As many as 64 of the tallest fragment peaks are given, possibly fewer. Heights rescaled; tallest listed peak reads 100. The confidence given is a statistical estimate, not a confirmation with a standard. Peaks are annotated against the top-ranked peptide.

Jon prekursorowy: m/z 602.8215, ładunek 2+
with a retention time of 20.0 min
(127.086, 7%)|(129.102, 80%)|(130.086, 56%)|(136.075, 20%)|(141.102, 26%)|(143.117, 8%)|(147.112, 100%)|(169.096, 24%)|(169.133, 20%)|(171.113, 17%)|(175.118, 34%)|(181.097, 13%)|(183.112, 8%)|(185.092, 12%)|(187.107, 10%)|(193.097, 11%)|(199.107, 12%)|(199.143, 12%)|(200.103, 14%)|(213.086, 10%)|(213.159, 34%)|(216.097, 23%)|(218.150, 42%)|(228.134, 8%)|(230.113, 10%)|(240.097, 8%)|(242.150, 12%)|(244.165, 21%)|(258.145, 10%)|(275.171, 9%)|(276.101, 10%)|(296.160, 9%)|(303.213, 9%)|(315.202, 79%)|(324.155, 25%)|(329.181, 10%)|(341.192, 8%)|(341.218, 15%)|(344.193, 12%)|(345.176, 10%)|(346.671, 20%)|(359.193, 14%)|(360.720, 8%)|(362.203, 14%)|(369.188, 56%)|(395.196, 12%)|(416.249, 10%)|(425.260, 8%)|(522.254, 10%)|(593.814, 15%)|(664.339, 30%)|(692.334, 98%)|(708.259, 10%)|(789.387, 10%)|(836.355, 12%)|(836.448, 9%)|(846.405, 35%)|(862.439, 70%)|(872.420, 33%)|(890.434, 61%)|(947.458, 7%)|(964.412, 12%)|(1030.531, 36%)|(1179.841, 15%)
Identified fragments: y1 = 147.112, b6 = 692.334, y1-18 = 129.102, y3 = 315.202, a8 = 862.439, b8 = 890.434, y1-17 = 130.086, b3 = 369.188, y2 = 218.150, b8-18 = 872.420, a6 = 664.339, int. PA-28 = 141.102, int. PPE = 324.155, int. PA = 169.096, b6^2+ = 346.671, int. PT-28 = 171.113, precursor-18^2+ = 593.814, int. PT-18 = 181.097, b7^2+ = 395.196, a2 = 185.092, int. PT = 199.107, int. PPEPT = 522.254, b7 = 789.387, y4 = 416.249, b2 = 213.086, y8 = 836.448, int. PTP = 296.160, a3 = 341.192
Possible identities: {"[+26.0157]-EGRPPEPTPAK": "75%"}
Precursor neutral mass: 1203.628 Da

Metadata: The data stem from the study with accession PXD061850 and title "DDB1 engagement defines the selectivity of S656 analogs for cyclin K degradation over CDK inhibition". Derived from Homo sapiens. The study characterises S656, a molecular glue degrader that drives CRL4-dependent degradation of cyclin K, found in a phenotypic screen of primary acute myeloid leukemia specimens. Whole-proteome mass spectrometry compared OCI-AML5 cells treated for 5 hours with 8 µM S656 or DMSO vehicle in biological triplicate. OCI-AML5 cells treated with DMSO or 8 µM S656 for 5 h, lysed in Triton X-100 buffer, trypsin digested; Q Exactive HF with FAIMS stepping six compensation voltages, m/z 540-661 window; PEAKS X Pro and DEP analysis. The sample: strain: OCI-AML5; material: cells. The digesting enzyme was trypsin. Instrument = Q Exactive HF; fragmentation = HCD.